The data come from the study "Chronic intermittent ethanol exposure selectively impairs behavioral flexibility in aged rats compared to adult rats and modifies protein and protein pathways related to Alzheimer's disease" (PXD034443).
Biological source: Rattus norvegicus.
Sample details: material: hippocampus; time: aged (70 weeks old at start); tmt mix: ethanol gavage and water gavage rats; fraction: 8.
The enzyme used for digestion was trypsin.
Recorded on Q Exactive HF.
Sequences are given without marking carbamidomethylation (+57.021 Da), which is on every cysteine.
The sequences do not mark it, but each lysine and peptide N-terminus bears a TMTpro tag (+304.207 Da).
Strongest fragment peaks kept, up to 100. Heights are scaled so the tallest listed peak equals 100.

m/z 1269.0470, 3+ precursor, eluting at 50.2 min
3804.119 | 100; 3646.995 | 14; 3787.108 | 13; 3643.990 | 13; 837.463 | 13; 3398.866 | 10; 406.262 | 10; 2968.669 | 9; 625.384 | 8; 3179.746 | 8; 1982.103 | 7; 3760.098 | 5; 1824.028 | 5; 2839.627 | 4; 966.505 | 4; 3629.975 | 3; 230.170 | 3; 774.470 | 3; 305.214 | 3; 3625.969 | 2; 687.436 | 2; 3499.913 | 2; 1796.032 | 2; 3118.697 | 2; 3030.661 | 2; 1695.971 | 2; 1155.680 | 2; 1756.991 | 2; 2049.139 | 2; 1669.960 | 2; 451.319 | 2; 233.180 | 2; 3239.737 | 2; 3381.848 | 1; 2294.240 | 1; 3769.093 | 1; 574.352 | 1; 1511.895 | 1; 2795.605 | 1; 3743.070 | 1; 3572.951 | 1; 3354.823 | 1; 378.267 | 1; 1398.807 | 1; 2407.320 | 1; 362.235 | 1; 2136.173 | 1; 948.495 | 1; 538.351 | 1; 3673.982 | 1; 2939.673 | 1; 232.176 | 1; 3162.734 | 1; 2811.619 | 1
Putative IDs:
* TPALSPQRPLTTQQPQSGTLKEPDSSK (very high)
Chemical formula: C147[13C]21H281N39[15N]6O53 | Matched intensity: 34% | Bond coverage: 16 of 26 | Taxon: Rattus norvegicus | Neutral mass: 3804.119 Da | Residues the ladder does not order: P2-A3, P6-R8, P9-Q13, P15-Q16, G18-T19, P23-D24
Marked peaks:
m/z 451.319: y1+
m/z 538.351: y2+
m/z 625.384: y3+
m/z 837.463: y5+
m/z 966.505: y6+
m/z 1398.807: y7+
m/z 1511.895: y8+
m/z 1669.960: y10+
m/z 1756.991: y11+
m/z 1982.103: y13+
m/z 3118.697: y23+
m/z 406.262: b1+
m/z 574.352: b3+
m/z 687.436: b4+
m/z 774.470: b5+
m/z 1155.680: b8+
m/z 1695.971: b13+
m/z 1824.028: b14+
m/z 2049.139: b16+
m/z 2136.173: b17+
m/z 2294.240: b19+
m/z 2407.320: b20+
m/z 2839.627: b21+
m/z 2968.669: b22+
m/z 3354.823: b26+
m/z 948.495: y6-H2O+
m/z 3381.848: y26-H2O+
m/z 3162.734: b24-H2O+
m/z 378.267: a1+
m/z 1796.032: a14+
m/z 2811.619: a21+
m/z 305.214: tag ion